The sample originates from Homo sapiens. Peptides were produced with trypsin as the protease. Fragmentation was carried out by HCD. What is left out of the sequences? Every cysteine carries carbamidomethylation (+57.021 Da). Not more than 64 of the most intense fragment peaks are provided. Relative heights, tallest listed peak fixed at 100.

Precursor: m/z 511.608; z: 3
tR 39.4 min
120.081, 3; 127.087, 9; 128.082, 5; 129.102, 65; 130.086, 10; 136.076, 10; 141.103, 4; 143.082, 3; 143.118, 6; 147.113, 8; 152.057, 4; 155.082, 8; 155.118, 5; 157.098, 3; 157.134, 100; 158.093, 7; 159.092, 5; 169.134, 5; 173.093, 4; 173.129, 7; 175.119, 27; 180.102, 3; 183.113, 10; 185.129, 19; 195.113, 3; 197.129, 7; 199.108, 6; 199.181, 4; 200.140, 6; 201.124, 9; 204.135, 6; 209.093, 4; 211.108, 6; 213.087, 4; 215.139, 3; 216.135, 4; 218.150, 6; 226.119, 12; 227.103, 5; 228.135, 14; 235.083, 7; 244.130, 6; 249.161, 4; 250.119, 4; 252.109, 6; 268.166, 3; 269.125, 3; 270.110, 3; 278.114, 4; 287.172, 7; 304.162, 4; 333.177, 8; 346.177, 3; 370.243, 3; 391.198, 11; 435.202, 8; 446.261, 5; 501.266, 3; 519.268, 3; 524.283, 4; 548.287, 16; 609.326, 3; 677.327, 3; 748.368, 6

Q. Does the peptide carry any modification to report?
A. Yes. Mods: carbamylation on the N-terminus.

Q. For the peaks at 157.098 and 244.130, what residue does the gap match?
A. That is a gap of 87.032, so it matches serine (S) (residue mass 87.032).

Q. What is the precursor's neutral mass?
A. It comes to 1531.802 Da, via (m/z − 1.00728) × 3.

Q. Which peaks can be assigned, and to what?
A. y1 (175.119); y2 (304.162); y3 (435.202); y4 (548.287); y5 (677.327); y6 (748.368); b1 (157.098); b2 (244.130); y1-NH3 (158.093); b2-H2O (226.119); a1 (129.102); a2 (216.135); int GLKA (370.243)

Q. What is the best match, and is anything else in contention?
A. [+43.0058]-LSDKGLKAELMER
Certainty: 0.99
Competing matches: nothing close